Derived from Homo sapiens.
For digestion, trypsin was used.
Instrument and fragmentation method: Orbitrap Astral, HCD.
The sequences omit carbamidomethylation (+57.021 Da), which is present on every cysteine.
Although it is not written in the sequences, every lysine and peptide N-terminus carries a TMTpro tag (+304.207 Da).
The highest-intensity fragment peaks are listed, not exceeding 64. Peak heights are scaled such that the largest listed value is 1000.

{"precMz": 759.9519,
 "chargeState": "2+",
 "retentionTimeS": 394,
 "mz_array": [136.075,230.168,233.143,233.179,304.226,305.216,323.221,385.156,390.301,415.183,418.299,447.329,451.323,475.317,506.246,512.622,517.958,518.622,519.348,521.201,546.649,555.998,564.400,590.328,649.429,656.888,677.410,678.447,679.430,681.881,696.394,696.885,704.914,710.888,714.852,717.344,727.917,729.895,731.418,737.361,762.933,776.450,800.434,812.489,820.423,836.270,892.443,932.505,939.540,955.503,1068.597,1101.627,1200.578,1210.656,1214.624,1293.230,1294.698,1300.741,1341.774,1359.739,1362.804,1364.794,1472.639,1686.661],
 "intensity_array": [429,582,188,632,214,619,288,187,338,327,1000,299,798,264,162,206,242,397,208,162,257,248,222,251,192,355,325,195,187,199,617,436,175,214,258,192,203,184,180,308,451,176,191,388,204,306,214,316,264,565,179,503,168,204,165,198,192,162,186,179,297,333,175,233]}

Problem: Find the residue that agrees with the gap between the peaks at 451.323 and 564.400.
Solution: The spacing comes out at 113.077. That corresponds to leucine or isoleucine (L/I), residue mass 113.084.

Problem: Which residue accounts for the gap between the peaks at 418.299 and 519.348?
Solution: The step is 101.049; threonine (T) has residue mass 101.048 and matches it.

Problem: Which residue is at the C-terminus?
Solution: Lysine, symbol K.

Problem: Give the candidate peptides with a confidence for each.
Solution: ITGTYDLK [99%]

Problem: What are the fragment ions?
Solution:
136.075	imm Y
305.216	cleaved tag
390.301	a1
418.299	b1
451.323	y1
519.348	b2
564.400	y2
677.410	b4
679.430	y3
955.503	b6
1068.597	b7
1101.627	y7

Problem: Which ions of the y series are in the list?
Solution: y1, y2, y3 and y7.

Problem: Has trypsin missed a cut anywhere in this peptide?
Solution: Zero.